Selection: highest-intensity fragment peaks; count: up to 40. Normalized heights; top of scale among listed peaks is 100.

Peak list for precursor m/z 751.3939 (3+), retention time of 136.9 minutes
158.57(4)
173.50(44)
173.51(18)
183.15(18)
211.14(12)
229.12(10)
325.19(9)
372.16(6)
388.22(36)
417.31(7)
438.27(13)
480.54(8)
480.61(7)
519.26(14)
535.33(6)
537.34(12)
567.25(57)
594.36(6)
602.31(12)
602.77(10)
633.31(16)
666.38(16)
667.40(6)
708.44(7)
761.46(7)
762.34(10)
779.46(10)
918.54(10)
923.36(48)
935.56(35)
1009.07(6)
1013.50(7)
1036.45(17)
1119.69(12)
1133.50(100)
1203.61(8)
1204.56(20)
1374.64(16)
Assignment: LDLPINLVGLAPLC(+58.01)ENMPSGK (prob. 99%)
Modifications: carboxymethylation on C14 | Elemental formula: C99H166N24O31S2 | Calculated mass: 2251.1592 Da | Precursor error: +0.3 ppm | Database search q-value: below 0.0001 | Measured neutral mass: 2251.160 Da | Residues whose order the peaks leave open: L1-D2, L3-N6, P18-K21
Peak labels:
158.57(4) ?
173.50(44) ?
173.51(18) ?
183.15(18) int LP-28
211.14(12) int LP
229.12(10) b2
325.19(9) int PIN
372.16(6) int PLC(+58.01)
388.22(36) y4
417.31(7) ?
438.27(13) int LPIN
480.54(8) ?
480.61(7) ?
519.26(14) y5
535.33(6) ?
537.34(12) int PINLV
567.25(57) y10^2+
594.36(6) int PINLVG
602.31(12) ?
602.77(10) y11^2+
633.31(16) y6
666.38(16) b6
667.40(6) ?
708.44(7) ?
761.46(7) b7-18
762.34(10) y7
779.46(10) b7
918.54(10) b9-17
923.36(48) y8
935.56(35) b9
1009.07(6) ?
1013.50(7) ?
1036.45(17) y9
1119.69(12) b11
1133.50(100) y10
1203.61(8) ?
1204.56(20) ?
1374.64(16) y13

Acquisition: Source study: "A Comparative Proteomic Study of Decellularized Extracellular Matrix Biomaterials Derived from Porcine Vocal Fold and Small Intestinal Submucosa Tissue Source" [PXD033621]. Species sampled: Sus scrofa. Sample details: material: vocal fold; treatment: native (not decellularized). Protease used: trypsin. Recorded on Orbitrap Fusion.